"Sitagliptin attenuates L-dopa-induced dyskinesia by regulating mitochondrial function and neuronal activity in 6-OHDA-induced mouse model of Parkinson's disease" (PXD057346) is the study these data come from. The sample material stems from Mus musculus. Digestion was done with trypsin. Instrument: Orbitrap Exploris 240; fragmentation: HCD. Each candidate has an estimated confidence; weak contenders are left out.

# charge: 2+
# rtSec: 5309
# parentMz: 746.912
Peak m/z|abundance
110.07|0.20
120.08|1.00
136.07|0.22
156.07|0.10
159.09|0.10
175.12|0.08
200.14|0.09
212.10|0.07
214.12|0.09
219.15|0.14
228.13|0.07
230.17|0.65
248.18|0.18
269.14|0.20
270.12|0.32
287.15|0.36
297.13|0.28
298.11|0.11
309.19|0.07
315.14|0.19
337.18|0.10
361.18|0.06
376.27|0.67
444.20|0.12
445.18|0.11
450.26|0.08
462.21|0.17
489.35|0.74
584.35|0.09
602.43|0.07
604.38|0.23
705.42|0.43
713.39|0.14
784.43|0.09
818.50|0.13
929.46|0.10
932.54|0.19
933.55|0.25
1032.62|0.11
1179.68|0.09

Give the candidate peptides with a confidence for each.
- QWFVNITDIK(tmt) | confident

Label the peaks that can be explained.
{"120.08": "immonium F", "159.09": "immonium W", "200.14": "int. NI-CO", "214.12": "int. VN", "228.13": "int. NI", "230.17": "intact tag", "287.15": "a2", "297.13": "b2-H2O", "298.11": "b2-NH3", "315.14": "b2", "361.18": "int. FVN", "376.27": "y1", "444.20": "b3-H2O", "445.18": "b3-NH3", "462.21": "b3", "489.35": "y2", "604.38": "y3", "705.42": "y4", "818.50": "y5", "932.54": "y6"}

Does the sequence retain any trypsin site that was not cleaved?
There are none.

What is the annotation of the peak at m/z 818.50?
The ion y5 accounts for m/z 818.50: the last 5 residues (ITDIK), charge 1+.

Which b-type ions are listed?
b2 and b3.

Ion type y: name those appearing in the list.
y1, y2, y3, y4, y5 and y6.